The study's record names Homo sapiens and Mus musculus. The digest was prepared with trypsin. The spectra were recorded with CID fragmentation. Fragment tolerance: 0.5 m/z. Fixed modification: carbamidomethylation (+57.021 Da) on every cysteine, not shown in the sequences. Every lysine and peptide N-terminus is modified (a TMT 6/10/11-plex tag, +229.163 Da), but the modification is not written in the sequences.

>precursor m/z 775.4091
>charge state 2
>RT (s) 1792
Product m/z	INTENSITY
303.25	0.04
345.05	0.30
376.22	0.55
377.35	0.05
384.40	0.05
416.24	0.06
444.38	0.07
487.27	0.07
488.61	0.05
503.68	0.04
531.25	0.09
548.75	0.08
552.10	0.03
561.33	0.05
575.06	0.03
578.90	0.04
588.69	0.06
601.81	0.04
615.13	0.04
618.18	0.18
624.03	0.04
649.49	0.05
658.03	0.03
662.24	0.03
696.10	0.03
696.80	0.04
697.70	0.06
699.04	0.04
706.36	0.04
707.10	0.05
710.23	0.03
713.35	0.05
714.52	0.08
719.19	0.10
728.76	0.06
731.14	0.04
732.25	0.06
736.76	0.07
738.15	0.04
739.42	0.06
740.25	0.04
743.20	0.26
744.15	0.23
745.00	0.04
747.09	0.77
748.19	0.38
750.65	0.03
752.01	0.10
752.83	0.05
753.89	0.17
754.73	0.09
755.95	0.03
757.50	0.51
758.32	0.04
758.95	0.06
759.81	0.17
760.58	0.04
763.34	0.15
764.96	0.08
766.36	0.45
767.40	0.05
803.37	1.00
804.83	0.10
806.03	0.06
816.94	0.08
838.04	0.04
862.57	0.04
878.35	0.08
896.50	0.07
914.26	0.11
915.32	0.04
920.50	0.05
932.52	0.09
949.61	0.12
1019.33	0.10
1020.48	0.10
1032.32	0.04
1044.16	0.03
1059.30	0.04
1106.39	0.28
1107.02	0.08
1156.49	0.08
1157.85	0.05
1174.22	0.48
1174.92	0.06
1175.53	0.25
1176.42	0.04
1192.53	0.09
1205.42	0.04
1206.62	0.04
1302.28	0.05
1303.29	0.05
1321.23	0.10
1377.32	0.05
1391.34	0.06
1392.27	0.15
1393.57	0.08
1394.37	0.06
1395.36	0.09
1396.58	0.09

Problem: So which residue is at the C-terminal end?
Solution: K, lysine.

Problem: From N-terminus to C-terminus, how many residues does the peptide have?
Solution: Peptide length = 11 residues.

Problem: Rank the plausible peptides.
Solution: DVSSEPGTGDK
Reliability: very high, 99%

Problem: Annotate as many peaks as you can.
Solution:
ion	m/z
b1	345.05
y1	376.22
y1 M+1	377.35
a2	416.24
b3	531.25
b4	618.18
y5	706.36
a5	719.19
b5	747.09
b5 M+1	748.19
p-H2O^2+	766.36
y6	803.37
y7-H2O	914.26
y7	932.52
y8	1019.33
b9	1059.30
y9	1106.39
b10-H2O	1156.49
b10	1174.22
y10	1205.42